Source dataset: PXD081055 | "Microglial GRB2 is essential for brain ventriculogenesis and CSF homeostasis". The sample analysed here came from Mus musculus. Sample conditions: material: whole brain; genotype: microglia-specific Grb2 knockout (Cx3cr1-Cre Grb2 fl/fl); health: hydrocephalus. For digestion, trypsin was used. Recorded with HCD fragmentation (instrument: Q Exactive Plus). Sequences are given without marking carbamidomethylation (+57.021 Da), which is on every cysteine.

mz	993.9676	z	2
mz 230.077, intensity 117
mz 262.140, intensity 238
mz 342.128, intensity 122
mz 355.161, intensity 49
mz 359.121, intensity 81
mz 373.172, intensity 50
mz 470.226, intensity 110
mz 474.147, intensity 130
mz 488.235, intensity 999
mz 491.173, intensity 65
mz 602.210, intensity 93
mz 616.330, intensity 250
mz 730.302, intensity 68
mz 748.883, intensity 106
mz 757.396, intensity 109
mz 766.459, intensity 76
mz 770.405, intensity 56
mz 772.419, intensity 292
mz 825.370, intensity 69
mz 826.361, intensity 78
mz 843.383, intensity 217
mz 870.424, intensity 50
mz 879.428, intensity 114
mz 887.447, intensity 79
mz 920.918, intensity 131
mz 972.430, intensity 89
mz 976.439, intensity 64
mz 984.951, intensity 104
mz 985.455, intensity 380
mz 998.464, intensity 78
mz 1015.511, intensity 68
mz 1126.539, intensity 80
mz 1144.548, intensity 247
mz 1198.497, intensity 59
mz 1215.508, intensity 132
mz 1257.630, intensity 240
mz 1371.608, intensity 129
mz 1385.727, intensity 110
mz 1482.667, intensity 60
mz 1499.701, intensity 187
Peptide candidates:
1) NDEDQKIEQDGVKPEDK (confidence 0.99)
PTMs: none
Monoisotopic mass: 1985.9178 Da
Mass error: +1.4 ppm
Bonds covered: 13 of 16
Protein: Neuromodulin (Gap43, P06837)
Residues: 14-30
Order not shown by the fragments: N1-D2, G11-V12, P14-E15
Ion assignments: b2 230.077 | y2 262.140 | internal PED 342.128 | b3 359.121 | y3-18 373.172 | y4-18 470.226 | b4 474.147 | y4 488.235 | b5 602.210 | y5 616.330 | b6 730.302 | y13-17^2 748.883 | y13^2 757.396 | y7 772.419 | b7-18 825.370 | b7-17 826.361 | b7 843.383 | y8-17 870.424 | y15^2 879.428 | y8 887.447 | b16^2 920.918 | b8 972.430 | precursor-18^2 984.951 | precursor-17^2 985.455 | y9 1015.511 | y10-18 1126.539 | y10 1144.548 | b10-17 1198.497 | b10 1215.508 | y11 1257.630 | b12 1371.608 | y12 1385.727 | b13-17 1482.667 | b13 1499.701